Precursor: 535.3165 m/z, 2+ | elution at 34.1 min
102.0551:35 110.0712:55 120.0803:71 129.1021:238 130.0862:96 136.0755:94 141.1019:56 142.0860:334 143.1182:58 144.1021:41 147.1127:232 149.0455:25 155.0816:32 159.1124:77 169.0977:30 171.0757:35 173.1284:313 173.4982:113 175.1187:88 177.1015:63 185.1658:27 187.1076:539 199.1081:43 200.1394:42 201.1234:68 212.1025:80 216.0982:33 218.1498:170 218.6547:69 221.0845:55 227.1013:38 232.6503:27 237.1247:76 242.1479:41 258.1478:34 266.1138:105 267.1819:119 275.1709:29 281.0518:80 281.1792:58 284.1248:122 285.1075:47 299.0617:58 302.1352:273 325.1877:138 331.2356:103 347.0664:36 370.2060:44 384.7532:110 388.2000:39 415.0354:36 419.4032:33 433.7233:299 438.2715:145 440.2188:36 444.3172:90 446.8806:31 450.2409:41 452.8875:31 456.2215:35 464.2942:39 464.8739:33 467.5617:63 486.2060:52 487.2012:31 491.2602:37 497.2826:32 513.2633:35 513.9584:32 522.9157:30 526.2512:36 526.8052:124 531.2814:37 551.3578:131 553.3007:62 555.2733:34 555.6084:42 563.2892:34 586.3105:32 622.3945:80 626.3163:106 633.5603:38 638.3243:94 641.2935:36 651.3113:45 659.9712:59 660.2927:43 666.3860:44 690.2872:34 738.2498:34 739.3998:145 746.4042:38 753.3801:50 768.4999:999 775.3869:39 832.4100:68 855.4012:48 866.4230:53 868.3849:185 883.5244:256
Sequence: K[+58.0055]DPNIIIAK - 0.75
Labelled peaks: 768.4999 -> y_7, 302.1352 -> b_2, 883.5244 -> y_8, 129.1021 -> y_1-18, 147.1127 -> y_1, 218.1498 -> y_2, 438.2715 -> internal-PNII, 739.3998 -> b_6, 325.1877 -> internal-PNI, 551.3578 -> internal-PNIII, 526.8052 -> parent-17^2, 284.1248 -> b_2-18, 384.7532 -> y_7^2, 626.3163 -> b_5, 331.2356 -> y_3, 130.0862 -> y_1-17, 444.3172 -> y_4, 622.3945 -> internal-PNIIIA, 159.1124 -> a_1, 201.1234 -> y_2-17, 285.1075 -> b_2-17, 370.2060 -> b_6^2, 200.1394 -> y_2-18

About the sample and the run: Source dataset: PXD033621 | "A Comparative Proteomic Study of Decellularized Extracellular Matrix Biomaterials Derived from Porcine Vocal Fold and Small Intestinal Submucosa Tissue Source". This one is from Sus scrofa. Sample details: material: vocal fold; treatment: decellularized. The protease here was trypsin. These spectra were measured on Orbitrap Fusion.